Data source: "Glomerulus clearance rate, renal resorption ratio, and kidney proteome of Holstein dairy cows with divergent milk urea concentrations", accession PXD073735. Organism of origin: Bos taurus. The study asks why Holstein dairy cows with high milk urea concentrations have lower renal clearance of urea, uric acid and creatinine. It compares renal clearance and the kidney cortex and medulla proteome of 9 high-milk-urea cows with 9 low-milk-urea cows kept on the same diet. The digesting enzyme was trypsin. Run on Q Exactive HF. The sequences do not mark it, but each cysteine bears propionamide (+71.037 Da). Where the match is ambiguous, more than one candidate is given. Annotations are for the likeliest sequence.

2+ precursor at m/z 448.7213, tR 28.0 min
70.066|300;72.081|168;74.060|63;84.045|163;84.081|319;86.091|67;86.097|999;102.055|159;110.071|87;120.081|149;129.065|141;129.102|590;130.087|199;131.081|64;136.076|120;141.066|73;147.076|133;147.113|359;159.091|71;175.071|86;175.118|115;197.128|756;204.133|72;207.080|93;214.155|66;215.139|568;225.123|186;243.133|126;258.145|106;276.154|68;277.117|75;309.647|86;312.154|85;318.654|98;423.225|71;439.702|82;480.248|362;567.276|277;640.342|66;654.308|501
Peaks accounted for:
y1 +K	147.113
y2 +E	276.154
y3 +F	423.225
y4 +G	480.248
y5 +S	567.276
y6 +S	654.308
b2 +EL	243.133
y1-H2O	129.102
y1-NH3	130.087
y2-H2O	258.145
y6-H2O++	318.654
b2-H2O	225.123
b3-H2O	312.154
a1	102.055
a2	215.139
internal SS-CO	147.076
internal SS	175.071
internal FE	277.117
Imm-E-H2O	84.045
Imm-K-NH3	84.081
Imm-L/I	86.097
Imm-F	120.081
Match: ELSSGFEK, probability 99%
Molecular formula: C39H61N9O15
Monoisotopic mass: 895.4287 Da
Precursor error: -0.7 ppm
Share of listed intensity explained: 70%
Bonds covered: 6 of 7
From protein: TOR1AIP2 protein (TOR1AIP2, A5PKH0)
Position in protein: 349-356
Taxon: Bos taurus
Observed mass: 895.428 Da